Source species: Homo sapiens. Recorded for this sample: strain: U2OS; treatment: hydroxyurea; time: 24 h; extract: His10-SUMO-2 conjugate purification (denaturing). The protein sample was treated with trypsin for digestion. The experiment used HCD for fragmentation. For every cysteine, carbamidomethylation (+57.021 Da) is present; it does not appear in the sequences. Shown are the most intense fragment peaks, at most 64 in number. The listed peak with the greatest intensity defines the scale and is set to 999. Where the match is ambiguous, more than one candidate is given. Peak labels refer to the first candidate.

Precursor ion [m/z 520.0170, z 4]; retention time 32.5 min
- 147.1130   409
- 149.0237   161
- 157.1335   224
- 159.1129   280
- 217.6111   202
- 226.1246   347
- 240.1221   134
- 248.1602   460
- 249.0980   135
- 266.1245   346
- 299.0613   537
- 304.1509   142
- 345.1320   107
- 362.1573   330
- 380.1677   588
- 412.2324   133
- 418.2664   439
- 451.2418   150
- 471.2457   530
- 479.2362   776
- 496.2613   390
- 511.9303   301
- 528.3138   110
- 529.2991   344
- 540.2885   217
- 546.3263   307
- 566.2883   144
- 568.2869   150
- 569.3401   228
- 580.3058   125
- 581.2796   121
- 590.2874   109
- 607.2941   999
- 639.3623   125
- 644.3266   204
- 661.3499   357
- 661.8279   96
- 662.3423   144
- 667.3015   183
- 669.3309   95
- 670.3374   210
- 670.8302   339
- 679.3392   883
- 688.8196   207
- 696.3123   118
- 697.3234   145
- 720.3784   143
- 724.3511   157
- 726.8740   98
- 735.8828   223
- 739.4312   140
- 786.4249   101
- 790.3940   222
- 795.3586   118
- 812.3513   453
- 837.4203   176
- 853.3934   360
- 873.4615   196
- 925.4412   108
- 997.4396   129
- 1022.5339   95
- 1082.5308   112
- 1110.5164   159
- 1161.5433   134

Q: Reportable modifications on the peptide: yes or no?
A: No reportable modification.

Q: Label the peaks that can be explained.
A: y1 (147.11), y2 (248.16), y4 (418.27), y5 (546.33), y6 (661.35), y7 (790.39), y12(2+) (679.34), y13(2+) (735.88), b2 (266.12), b3 (380.17), b4 (479.24), b4(2+) (240.12), b5 (607.29), b5(2+) (304.15), b6 (720.38), b10(2+) (580.31), b11(2+) (644.33), y5-H2O (528.31), y5-NH3 (529.30), y12-H2O(2+) (670.34), y12-NH3(2+) (670.83), y13-H2O(2+) (726.87), b2-NH3 (249.10), b3-H2O (362.16), a4 (451.24), internal PREGQ (568.29), internal PREGQE (697.32)

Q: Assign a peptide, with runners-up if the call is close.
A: HQNVQLPREGQEDQGLTK
Reliability: high

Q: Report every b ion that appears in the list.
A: b2, b3, b4, b5, b6, b10 and b11.

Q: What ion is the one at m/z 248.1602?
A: The ion y2 accounts for m/z 248.1602: the last 2 residues (TK), charge 1+.

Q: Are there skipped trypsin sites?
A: The enzyme failed to cut after R8, giving a count of 1.